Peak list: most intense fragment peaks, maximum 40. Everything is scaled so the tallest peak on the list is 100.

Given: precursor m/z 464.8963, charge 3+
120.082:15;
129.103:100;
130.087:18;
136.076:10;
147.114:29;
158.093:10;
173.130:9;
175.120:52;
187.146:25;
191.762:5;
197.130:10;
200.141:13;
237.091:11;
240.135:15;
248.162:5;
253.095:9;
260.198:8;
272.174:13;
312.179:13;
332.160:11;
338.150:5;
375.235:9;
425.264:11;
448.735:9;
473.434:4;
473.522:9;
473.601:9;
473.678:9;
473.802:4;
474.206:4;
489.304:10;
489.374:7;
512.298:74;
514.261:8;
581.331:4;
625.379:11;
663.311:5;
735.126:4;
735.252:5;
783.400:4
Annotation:
175.12 → y1
312.18 → y2
425.26 → y3
512.30 → y4
625.38 → y5
158.09 → y1-NH3
240.14 → b2-H2O
474.21 → b4-H2O
ID: EKM[Oxidation]SM[Oxidation]EISIHR
ID confidence: confident
PTMs: oxidation on M3 and oxidation on M5; Monoisotopic mass: 1391.6537 Da; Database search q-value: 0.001; Protein: Serine/threonine-protein kinase PLK1 (PLK1, P53350); Location: 96-106; Protein's organism: Homo sapiens; Precursor neutral mass: 1391.667 Da; Stretches of unproven order: E1-E6

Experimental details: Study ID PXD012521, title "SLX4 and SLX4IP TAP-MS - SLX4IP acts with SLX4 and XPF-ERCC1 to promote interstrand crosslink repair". Origin (species): Homo sapiens. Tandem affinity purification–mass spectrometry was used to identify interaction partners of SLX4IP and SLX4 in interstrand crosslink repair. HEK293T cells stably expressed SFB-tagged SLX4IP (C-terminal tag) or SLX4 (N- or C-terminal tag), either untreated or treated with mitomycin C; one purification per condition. Conditions of this sample: strain: HEK293T; material: cells; treatment: untreated; extract: tandem affinity purification (streptavidin and S-protein beads). The proteins had been digested by trypsin. Instrument used: Q Exactive. Fragmentation used: HCD.